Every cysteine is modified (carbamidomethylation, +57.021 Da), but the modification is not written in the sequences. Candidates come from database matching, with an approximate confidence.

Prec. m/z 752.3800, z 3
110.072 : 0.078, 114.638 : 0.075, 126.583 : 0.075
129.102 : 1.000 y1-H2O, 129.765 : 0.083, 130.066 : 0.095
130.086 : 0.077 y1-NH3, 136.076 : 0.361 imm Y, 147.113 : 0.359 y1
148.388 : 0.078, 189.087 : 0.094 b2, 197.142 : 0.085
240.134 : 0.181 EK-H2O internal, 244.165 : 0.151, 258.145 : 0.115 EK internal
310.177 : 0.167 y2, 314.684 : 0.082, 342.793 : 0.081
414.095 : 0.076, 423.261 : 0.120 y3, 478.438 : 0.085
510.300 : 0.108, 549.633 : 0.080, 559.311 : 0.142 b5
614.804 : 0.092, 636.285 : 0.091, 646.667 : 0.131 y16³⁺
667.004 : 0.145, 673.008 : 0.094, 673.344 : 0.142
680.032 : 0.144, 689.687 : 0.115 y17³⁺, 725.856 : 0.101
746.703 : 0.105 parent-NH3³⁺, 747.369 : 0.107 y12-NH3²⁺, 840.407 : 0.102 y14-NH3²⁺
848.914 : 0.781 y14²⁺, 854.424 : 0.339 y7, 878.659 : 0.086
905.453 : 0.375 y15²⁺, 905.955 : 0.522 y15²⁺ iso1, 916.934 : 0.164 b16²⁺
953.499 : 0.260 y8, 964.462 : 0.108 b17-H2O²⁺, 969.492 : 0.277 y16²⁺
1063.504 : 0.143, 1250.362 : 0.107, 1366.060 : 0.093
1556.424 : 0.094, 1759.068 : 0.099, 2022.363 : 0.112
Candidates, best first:
1. TSEKLGEWNEKVTQSDLYK | 0.99
Molecular formula: C99H155N25O35; Matched intensity: 68%; From protein: Tumor protein D54 (TPD52L2, O43399); Species: Homo sapiens; Residues the ladder does not order: T1-S2, G6-K11, T13-D16

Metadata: In terms of species, the sample is from Homo sapiens. The sample: strain: K562; material: cytoplasmic fraction; extract: total protein; method: nanoLC-MS/MS Q Exactive Plus, data-dependent. Proteins were digested with trypsin. Note that fragmentation was by HCD.